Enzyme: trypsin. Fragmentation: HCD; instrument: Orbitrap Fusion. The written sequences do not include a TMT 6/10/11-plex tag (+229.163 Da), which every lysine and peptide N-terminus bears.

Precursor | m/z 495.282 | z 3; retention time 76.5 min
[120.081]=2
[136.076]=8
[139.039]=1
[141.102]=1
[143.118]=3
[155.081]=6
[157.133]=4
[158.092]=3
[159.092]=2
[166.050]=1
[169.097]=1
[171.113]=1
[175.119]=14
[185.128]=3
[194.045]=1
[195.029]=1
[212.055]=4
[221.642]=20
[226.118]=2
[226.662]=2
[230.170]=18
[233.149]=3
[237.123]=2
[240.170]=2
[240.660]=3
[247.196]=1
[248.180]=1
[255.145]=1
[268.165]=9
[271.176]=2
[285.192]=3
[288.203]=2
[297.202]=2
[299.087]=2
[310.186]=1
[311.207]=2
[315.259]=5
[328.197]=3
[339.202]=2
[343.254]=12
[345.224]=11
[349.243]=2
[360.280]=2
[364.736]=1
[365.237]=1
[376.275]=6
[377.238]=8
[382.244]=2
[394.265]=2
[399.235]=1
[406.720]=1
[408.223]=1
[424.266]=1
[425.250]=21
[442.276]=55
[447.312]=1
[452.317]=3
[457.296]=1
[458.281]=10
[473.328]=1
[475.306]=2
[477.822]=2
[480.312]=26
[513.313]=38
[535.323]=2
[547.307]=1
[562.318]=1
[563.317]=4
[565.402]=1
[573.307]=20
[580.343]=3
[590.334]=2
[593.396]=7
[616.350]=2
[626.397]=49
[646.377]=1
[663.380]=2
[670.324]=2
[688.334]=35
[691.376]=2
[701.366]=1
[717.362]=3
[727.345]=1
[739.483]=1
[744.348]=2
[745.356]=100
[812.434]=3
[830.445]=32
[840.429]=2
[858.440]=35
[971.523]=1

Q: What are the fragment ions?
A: internal AP-CO (141.10), internal GI-CO (143.12), internal PG (155.08), internal IA-CO (157.13), y1-NH3 (158.09), internal AP (169.10), internal GI (171.11), y1 (175.12), internal IA (185.13), y4 2+ (221.64), internal APG (226.12), intact tag (230.17), internal PGI (268.17), y2-NH3 (271.18), y2 (288.20), a1 (315.26), y3-NH3 (328.20), internal IAPG (339.20), b1 (343.25), y3 (345.22), y4-H2O (424.27), y4-NH3 (425.25), y4 (442.28), b2 (458.28), y5 (513.31), b3 (573.31), y6 (626.40), b4-H2O (670.32), b4 (688.33), a5 (717.36), b5-H2O (727.35), y7 (739.48), b5 (745.36), a6 (830.45), b6-H2O (840.43), b6 (858.44), b7 (971.52)

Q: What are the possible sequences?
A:
1) LDDDGIIAPGIR (confidence 99%)